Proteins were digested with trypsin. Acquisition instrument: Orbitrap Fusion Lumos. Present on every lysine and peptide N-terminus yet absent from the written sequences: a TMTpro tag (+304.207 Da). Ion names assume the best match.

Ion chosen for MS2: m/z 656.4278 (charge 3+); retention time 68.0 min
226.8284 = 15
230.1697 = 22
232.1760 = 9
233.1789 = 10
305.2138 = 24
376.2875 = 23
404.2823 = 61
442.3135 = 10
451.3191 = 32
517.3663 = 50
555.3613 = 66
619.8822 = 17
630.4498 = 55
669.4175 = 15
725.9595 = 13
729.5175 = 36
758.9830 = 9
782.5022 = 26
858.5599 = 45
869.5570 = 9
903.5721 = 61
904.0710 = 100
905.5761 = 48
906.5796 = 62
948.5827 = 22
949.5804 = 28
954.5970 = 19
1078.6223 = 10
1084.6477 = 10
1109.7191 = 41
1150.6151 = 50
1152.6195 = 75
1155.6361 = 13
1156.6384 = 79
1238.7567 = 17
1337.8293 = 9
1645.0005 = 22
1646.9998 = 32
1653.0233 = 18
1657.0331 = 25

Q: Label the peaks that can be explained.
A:
451.3191  y1+
442.3135  y2++
1109.7191  y4+
555.3613  y4++
1238.7567  y5+
619.8822  y5++
1337.8293  y6+
669.4175  y6++
725.9595  y7++
782.5022  y8++
404.2823  b1+
517.3663  b2+
630.4498  b3+
729.5175  b4+
858.5599  b5+
1084.6477  b7+
758.9830  b8++
376.2875  a1+
305.2138  whole tag

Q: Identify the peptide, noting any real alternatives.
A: VLLVEPEKK (very strong, 99%)

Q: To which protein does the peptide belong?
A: Cyclic nucleotide-binding domain-containing protein (Bd3374, Q6MI06), residues 170 to 178.

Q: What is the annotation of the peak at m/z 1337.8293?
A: The signal at m/z 1337.8293 is annotated y6+: the last 6 residues (VEPEKK), charge 1+.

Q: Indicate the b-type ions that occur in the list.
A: b1, b2, b3, b4, b5, b7 and b8.